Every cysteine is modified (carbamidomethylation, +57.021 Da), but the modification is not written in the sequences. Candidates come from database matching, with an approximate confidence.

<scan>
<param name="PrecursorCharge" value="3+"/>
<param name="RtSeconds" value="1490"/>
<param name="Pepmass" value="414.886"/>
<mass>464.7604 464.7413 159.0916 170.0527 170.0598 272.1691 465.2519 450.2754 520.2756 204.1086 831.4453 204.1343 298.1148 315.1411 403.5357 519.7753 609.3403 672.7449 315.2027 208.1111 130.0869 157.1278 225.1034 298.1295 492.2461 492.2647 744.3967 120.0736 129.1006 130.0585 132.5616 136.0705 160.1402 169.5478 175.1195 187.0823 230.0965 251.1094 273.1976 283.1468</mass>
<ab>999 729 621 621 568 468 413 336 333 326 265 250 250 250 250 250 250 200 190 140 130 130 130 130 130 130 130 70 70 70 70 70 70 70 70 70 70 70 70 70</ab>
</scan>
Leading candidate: WQPSACKLPR
Probability correct: 0.99
Modified residues: only the fixed ones
Calculated monoisotopic mass: 1241.6339 Da
Share of listed intensity explained: 38%
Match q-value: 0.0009
Measured neutral mass: 1241.636 Da
Order taken from the database: W1-Q2, A5-L8
Peak assignments: 175.1195 y1, 272.1691 y2, 744.3967 y6, 831.4453 y7, 464.7604 y8 2+, 315.1411 b2, 519.7753 y9-H2O 2+, 520.2756 y9-NH3 2+, 298.1148 b2-NH3, 159.0916 Imm-W

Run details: organism=Vitis vinifera. Sample conditions: material: leaf apoplastic fluid; extract: apoplastic proteins, methanol/ammonium acetate precipitated, in-gel trypsin digest. Enzymatic digestion was performed using trypsin. The mass spectrometer used for acquisition was TripleTOF 6600.